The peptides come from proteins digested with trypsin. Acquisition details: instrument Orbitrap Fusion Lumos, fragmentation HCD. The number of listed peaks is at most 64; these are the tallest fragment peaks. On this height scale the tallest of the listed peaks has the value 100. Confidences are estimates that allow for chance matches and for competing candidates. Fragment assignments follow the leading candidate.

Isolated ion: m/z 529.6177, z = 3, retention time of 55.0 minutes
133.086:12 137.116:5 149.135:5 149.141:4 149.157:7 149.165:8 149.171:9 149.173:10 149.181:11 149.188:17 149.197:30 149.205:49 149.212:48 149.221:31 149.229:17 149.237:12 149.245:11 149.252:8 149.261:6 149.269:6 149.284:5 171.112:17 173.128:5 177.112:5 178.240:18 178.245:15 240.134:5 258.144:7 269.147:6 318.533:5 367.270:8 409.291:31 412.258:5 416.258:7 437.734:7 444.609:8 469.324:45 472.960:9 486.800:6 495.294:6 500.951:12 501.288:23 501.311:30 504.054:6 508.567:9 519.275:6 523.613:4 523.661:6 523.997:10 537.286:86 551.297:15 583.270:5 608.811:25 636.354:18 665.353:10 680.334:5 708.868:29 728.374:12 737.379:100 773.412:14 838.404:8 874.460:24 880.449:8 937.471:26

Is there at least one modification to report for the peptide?
Yes; a heavy SILAC label on K16.

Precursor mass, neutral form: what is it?
M = (m/z − 1.00728) × 3 = 1585.831 Da.

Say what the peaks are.
537.286 -> y6 | 269.147 -> y6++ | 636.354 -> y7 | 773.412 -> y8 | 874.460 -> y9 | 437.734 -> y9++ | 551.297 -> y11++ | 608.811 -> y12++ | 665.353 -> y13++ | 708.868 -> y14++ | 737.379 -> y15++ | 171.112 -> b2 | 258.144 -> b3 | 137.116 -> y1-H2O | 728.374 -> y15-H2O++ | 240.134 -> b3-H2O | 583.270 -> b6-NH3 | 523.613 -> p-H2O+++

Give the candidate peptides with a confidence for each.
  IGSLDNITHVPGGGNK(+8): 0.99

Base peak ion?
mz=737.379; ion=y15++; description=the last 15 residues (GSLDNITHVPGGGNK), charge 2+

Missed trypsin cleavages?
No missed cleavages.